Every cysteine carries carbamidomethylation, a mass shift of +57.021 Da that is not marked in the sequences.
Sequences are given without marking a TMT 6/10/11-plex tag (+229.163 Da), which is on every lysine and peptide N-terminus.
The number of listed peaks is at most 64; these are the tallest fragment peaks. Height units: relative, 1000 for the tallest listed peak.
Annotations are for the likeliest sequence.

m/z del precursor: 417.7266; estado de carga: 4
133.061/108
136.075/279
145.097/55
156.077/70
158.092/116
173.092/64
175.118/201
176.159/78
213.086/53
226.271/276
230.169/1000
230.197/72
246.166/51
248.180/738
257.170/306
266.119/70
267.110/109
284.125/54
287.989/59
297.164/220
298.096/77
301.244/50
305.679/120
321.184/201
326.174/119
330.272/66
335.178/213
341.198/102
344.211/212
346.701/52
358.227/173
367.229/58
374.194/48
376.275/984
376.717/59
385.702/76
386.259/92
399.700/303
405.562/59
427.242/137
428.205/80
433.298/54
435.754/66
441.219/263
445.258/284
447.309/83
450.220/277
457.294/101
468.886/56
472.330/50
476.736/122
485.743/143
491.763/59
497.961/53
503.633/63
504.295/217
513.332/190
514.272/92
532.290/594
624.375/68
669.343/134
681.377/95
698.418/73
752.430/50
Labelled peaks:
y1: 376.275
y2: 513.332
y2²⁺: 257.170
y4: 698.418
y6²⁺: 435.754
b1: 344.211
b2: 445.258
b3: 532.290
b4: 669.343
b4²⁺: 335.178
b5²⁺: 399.700
b6²⁺: 450.220
b7²⁺: 485.743
y3-NH3²⁺: 305.679
y4-NH3²⁺: 341.198
y5-NH3: 752.430
y5-NH3²⁺: 376.717
y7-NH3²⁺: 491.763
b4-H2O²⁺: 326.174
b6-H2O²⁺: 441.219
b7-H2O²⁺: 476.736
a3: 504.295
int. TA-CO: 145.097
int. TA: 173.092
int. HE: 267.110
tag ion: 230.169
Possible peptides:
- NTSHETAANHK - 99%
Monoisotopic mass: 1666.8793 Da
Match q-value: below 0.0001
Protein: Dual E2 ubiquitin-conjugating enzyme/E3 ubiquitin-protein ligase BIRC6 (BIRC6, Q9NR09)
Position in protein: 202-212
Taxon: Homo sapiens
Observed mass: 1666.877 Da
Residues whose order the peaks leave open: A8-N9

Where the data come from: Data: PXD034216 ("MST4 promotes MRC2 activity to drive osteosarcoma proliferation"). The material is from Homo sapiens. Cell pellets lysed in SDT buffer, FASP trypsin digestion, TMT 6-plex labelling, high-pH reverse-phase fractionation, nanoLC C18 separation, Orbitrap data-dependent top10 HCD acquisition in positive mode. Experimental condition: strain: SaOS-2; material: osteosarcoma cells; tmt mix: MST4 overexpression and empty vector control, three replicates each. The proteins had been digested by trypsin. Run on Orbitrap Fusion, fragmented with HCD.